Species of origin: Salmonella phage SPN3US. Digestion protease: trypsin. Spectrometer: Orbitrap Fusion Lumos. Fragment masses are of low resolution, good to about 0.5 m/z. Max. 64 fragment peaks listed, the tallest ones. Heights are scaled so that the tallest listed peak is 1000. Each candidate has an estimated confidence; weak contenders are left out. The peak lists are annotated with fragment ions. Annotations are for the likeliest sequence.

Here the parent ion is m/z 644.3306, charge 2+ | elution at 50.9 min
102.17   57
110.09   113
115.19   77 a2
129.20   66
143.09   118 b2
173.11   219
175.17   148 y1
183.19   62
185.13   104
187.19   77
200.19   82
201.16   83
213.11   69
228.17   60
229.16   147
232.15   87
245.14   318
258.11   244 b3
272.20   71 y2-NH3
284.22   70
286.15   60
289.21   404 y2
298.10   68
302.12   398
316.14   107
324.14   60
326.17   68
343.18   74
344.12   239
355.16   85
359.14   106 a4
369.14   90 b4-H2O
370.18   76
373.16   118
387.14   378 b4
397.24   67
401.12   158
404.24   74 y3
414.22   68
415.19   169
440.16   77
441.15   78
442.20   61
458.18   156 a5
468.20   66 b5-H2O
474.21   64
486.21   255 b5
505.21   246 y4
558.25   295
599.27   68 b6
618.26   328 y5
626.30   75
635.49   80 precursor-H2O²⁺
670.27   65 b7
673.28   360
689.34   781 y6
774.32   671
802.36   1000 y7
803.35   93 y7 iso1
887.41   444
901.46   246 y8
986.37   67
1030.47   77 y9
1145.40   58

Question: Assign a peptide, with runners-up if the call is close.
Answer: {"AADEVIALTDNR": "confident"}